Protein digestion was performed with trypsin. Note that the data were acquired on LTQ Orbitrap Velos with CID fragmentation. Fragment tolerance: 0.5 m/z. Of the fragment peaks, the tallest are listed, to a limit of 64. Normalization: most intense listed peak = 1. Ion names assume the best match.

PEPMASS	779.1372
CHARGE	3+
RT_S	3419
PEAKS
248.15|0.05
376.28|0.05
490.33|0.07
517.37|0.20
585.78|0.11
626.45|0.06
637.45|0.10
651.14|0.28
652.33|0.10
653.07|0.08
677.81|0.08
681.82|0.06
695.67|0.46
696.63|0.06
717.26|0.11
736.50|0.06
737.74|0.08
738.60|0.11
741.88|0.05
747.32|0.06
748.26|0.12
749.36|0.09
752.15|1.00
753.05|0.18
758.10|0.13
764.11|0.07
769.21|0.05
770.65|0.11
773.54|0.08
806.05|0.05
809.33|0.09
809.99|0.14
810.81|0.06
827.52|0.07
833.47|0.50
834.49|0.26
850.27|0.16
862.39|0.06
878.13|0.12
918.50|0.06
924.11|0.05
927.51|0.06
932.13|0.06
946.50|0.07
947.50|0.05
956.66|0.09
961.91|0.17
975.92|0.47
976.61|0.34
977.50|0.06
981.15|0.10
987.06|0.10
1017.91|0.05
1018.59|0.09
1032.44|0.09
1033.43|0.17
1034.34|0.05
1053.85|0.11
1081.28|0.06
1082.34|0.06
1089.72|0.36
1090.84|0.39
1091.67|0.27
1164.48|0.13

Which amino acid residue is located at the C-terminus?
The residue is lysine (K).

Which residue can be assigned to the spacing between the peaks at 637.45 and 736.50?
That is a gap of 99.05, so it matches valine (V) (residue mass 99.07).

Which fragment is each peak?
376.28 [y1], 490.33 [y2], 637.45 [y3], 736.50 [y4], 833.47 [y5], 946.50 [y6], 809.99 [y10^2], 961.91 [y13^2], 1018.59 [y14^2], 1032.44 [b8], 695.67 [b9^2], 752.15 [b10^2], 850.27 [b12^2], 717.26 [b5 or y8^2], 834.49 [y5+i], 947.50 [y6+i]

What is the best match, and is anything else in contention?
(tmt)-ALSSESVEK(tmt)LPVFNK(tmt) - confident, 99%

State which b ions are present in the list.
b8, b9, b10 and b12.

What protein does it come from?
[Pyruvate dehydrogenase (acetyl-transferring)] kinase isozyme 4, mitochondrial (Pdk4, O70571), residues 366 to 380.

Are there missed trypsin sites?
Yes; the enzyme missed 1, after K9.

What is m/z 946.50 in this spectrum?
m/z 946.50 is identified as y6, representing the last 6 residues (LPVFNK), charge 1+.